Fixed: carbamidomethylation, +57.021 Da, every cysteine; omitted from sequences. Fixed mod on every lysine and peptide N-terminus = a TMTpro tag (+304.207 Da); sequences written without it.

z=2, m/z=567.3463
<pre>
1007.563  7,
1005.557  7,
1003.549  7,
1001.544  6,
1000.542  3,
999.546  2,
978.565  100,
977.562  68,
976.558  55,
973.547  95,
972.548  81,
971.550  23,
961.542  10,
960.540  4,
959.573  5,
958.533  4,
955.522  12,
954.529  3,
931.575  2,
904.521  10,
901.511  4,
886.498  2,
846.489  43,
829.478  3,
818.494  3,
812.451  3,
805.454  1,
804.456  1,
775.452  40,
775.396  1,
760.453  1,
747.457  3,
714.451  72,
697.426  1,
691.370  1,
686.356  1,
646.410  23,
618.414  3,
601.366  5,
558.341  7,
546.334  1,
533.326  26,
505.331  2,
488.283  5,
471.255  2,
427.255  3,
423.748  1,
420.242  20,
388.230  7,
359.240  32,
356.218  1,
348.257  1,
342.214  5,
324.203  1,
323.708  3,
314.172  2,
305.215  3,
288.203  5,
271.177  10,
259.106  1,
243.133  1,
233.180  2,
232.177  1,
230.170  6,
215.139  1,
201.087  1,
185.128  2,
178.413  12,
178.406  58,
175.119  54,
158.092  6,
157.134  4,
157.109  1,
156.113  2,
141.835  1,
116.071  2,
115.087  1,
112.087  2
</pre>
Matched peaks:
112.09,Imm-R-17
157.11,y1-18
158.09,y1-17
175.12,y1
271.18,y2-17
288.20,y2
305.22,intact tag
314.17,internal-IEA
342.21,y3-17
356.22,internal-LIE
359.24,y3
420.24,b1
427.26,internal-LIEA
471.26,y4-17
488.28,y4
505.33,a2
533.33,b2
558.34,precursor-18(2+)
601.37,y5
618.41,a3
646.41,b3
697.43,y6-17
714.45,y6
747.46,a4
775.45,b4
818.49,a5
846.49,b5
931.58,a6
959.57,b6
First choice: DLIEAIR 50% or DLLEALR 50%
The I/L forms fit the peaks equally well.
Precursor neutral mass: 1132.678 Da

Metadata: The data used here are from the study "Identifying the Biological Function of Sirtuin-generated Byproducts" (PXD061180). The sample under study is from Homo sapiens. Conditions of this sample: strain: HCT116; material: cell lysate; extract: soluble fraction after 48-58 °C heat gradient; multiplexed treatments: water control, O-acetyl-ADP-ribose, ADP-ribose, nicotinamide, NAD, AMP (1 mM each). The protease here was trypsin. MS instrument: Orbitrap Fusion Lumos | fragmentation: HCD.